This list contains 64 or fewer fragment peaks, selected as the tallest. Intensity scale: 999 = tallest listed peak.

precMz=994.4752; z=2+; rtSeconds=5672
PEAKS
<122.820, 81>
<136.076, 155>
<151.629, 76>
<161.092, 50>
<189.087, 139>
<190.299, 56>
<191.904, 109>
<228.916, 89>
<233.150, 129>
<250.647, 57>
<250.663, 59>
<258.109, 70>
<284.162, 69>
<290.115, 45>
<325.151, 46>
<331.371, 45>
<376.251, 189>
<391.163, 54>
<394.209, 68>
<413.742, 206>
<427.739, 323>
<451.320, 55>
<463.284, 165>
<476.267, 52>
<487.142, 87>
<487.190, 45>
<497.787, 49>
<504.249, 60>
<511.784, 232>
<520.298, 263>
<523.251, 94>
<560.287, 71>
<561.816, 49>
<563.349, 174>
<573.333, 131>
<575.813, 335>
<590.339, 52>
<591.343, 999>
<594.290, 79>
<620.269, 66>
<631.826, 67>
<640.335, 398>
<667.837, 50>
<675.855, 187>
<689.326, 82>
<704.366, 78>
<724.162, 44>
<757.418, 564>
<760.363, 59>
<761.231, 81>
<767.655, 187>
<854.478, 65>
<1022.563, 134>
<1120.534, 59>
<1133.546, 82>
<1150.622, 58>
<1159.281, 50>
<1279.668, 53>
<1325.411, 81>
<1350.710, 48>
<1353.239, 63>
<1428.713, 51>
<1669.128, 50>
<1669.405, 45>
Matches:
* [+304.2071]-ASQPS[+79.9663]PPAQEAGYSTL	0.99
Molecular formula: C77[13C]7H132N19[15N]2O32P; Calculated mass: 1986.9260 Da; Error: +4.9 ppm; Explained intensity: 42%; Bonds covered: 6 of 15; From protein: Microtubule-associated protein 2 (Map2, P20357); Protein's organism: Mus musculus; Cleavage: one end was not made by the enzyme; Residues whose order the peaks leave open: P4-S5, P6-A8, Q9-S14, T15-L16
Ion assignments:
- 591.343: b3
- 757.418: b5-H3PO4
- 376.251: b1
- 563.349: a3
- 463.284: b2
- 136.076: Y immonium
- 1022.563: b8-H3PO4
- 573.333: b3-H2O
- 233.150: y2
- 523.251: int(PPAQE)
- 1133.546: y11
- 594.290: int(PPAQEA)
- 258.109: int(EAG)
- 394.209: int(PPAQ)
- 854.478: b6-H3PO4
- 1120.534: b8
- 1150.622: b9-H3PO4
- 1279.668: b10-H3PO4
- 1350.710: b11-H3PO4

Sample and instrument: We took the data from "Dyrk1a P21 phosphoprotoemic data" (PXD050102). In terms of species, the sample is from Mus musculus. Whole brains snap-frozen, trypsin-digested, fractionated by solid-phase extraction; phosphopeptides enriched by site-specific antibody immunoaffinity (protein A beads); LC-MS/MS on Orbitrap Fusion. Experimental condition: material: whole brain; time: postnatal day 21; extract: phosphopeptide immunoaffinity enrichment. Digestion was done with trypsin. The spectra come from Orbitrap Fusion, and fragmentation was by HCD.